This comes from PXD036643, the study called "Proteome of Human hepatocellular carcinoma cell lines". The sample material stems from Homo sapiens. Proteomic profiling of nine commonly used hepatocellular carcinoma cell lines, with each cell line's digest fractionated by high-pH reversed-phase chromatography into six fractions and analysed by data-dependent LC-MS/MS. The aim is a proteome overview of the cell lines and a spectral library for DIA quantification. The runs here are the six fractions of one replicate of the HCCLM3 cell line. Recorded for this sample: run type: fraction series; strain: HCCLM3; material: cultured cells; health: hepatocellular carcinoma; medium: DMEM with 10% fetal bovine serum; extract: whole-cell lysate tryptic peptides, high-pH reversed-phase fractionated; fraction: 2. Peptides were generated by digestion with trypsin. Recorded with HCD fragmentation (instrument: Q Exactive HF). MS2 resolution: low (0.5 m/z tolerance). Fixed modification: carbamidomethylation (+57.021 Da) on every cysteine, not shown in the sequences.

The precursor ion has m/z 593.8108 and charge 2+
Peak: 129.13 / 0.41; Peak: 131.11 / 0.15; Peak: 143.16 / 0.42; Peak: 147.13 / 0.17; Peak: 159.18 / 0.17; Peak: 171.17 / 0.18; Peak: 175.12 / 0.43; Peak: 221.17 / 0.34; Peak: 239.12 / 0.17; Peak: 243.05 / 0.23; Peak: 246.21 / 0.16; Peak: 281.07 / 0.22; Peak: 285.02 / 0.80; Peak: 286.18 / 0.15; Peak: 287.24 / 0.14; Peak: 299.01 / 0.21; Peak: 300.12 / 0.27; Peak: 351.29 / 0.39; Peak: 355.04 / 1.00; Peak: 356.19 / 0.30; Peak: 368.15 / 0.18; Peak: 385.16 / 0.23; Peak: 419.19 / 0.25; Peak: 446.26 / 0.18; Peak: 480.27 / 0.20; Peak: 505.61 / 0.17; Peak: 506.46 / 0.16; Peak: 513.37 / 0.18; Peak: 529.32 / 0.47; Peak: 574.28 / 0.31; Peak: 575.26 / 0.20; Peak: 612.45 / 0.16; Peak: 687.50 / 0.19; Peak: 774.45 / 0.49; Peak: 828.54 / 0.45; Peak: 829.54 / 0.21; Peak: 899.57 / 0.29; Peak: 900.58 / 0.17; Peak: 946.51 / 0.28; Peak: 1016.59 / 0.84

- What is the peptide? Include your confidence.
  - AVGGQSLQAEAR (very high, 99%)

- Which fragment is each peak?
  143.16 [a2], 171.17 [b2], 175.12 [y1], 246.21 [y2], 285.02 [b4], 385.16 [a5], 446.26 [y4], 480.27 [y9++], 574.28 [y5], 687.50 [y6], 774.45 [y7], 1016.59 [y10]

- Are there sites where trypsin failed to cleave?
  It has none.